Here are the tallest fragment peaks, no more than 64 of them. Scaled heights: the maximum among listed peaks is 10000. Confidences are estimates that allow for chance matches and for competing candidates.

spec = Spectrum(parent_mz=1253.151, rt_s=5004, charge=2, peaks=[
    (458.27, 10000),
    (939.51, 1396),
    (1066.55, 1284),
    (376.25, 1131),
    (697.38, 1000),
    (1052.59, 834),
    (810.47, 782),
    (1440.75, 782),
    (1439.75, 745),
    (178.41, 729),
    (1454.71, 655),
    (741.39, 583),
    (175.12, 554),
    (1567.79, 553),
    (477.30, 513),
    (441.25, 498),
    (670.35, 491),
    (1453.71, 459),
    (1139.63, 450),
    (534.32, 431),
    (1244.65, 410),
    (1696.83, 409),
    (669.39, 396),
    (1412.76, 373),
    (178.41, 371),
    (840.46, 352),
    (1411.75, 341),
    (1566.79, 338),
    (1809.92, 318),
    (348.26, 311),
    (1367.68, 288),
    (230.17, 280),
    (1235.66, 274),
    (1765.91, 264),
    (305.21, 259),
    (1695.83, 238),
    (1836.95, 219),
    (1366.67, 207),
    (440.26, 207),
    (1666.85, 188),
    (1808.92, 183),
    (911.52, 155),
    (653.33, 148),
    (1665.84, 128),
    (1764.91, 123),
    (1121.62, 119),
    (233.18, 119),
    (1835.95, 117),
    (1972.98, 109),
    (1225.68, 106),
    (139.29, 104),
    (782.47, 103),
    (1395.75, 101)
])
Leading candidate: (tmtpro)-ATGYLELSNWPEVAPDPSVR - almost certain, 99%
Mods: a TMTpro tag on the N-terminus; Chemical formula: C107[13C]7H174N26[15N]2O35; Explained intensity: 93%; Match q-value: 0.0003; From protein: AP-3 complex subunit beta-1 (AP3B1, O00203); Location: 630-649; Taxon: Homo sapiens; Precursor neutral mass: 2504.287 Da; Order not shown by the fragments: N9-W10, P11-E12, P15-D16, P17-V19
Ions assigned: 175.12 (y1), 305.21 (cleaved tag), 348.26 (a1), 376.25 (b1), 440.26 (y4-H2O), 441.25 (y4-NH3), 458.27 (y4), 477.30 (b2), 534.32 (b3), 653.33 (y6-NH3), 669.39 (a4), 670.35 (y6), 697.38 (b4), 741.39 (y7), 782.47 (a5), 810.47 (b5), 840.46 (y8), 911.52 (a6), 939.51 (b6), 1052.59 (b7), 1066.55 (y10), 1121.62 (b8-H2O), 1139.63 (b8), 1235.66 (b9-H2O), 1244.65 (prec-NH3++), 1366.67 (y12), 1367.68 (y12 isotope), 1411.75 (a10), 1412.76 (a10 isotope), 1439.75 (b10), 1440.75 (b10 isotope), 1453.71 (y13), 1454.71 (y13 isotope), 1566.79 (y14), 1567.79 (y14 isotope), 1665.84 (b12), 1666.85 (b12 isotope), 1695.83 (y15), 1696.83 (y15 isotope), 1764.91 (b13), 1808.92 (y16), 1809.92 (y16 isotope), 1835.95 (b14), 1836.95 (b14 isotope)

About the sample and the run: The biological source of the sample is Homo sapiens. Protease used: trypsin. Instrument: Orbitrap Fusion Lumos; fragmentation: HCD.